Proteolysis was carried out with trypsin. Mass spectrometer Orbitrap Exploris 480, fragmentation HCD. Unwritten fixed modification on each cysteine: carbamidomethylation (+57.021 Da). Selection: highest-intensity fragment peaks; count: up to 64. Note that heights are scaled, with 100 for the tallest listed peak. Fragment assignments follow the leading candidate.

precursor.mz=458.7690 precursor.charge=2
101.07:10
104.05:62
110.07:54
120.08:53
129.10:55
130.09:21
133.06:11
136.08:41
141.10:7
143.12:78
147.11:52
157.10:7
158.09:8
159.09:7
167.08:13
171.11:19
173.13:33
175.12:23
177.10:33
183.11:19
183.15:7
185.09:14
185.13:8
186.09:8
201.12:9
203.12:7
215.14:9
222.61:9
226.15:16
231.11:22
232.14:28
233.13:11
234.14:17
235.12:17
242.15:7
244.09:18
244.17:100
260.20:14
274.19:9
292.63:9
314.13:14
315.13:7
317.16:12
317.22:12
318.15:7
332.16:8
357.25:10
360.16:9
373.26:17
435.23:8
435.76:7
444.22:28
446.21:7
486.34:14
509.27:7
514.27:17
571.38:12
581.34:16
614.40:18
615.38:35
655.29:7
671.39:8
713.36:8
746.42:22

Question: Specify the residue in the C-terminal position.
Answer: Lysine (K).

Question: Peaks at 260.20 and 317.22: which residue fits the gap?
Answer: Taking the difference yields 57.02, in agreement with glycine (G), residue mass 57.02.

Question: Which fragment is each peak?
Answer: y1 +K (147.11) | y2 +L (260.20) | y3 +G (317.22) | y6 +ANI (615.38) | y7 +M (746.42) | b2 +GL (171.11) | y1-H2O (129.10) | y1-NH3 (130.09) | a2 (143.12) | immonium M (104.05)

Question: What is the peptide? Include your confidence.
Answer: {"GLMANIGLK": 0.99}

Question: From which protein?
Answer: Pseudouridine synthase (Rmet_2034, Q1LLR3), residues 468 to 476.